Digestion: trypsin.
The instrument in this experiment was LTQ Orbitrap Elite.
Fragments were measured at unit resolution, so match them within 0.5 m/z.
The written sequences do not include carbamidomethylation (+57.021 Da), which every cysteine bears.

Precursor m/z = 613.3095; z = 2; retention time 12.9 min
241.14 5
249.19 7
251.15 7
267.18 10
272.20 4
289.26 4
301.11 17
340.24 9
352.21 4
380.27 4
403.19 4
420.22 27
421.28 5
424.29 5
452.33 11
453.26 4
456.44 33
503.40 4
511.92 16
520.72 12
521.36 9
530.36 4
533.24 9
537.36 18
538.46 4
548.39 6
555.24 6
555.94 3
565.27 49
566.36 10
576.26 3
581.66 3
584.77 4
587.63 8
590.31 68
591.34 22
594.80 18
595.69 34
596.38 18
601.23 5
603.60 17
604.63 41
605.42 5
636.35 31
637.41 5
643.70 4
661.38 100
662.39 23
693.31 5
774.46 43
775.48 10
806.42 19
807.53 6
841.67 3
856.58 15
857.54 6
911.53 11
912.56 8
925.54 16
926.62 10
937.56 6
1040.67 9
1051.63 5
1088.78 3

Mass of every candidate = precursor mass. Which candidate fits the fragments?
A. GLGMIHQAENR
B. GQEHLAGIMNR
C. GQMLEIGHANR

Final answer: B, GQEHLAGIMNR. The number of matched b and y ions is 4 for A, 18 for B and 6 for C.

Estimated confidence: firm
Peak annotations: 272.20: y2-NH3, 289.26: y2, 403.19: y3-NH3, 420.22: y3, 421.28: y3 isotope, 424.29: a4, 452.33: b4, 453.26: b4 isotope, 456.44: y8++, 511.92: y9-H2O++, 520.72: y9++, 533.24: y4, 548.39: b5-NH3, 565.27: b5, 566.36: b5 isotope, 590.31: y5, 591.34: y5 isotope, 604.63: precursor-H2O++, 636.35: b6, 637.41: b6 isotope, 661.38: y6, 662.39: y6 isotope, 693.31: b7, 774.46: y7, 775.48: y7 isotope, 806.42: b8, 807.53: b8 isotope, 911.53: y8, 912.56: y8 isotope, 937.56: b9, 1040.67: y9, 1051.63: b10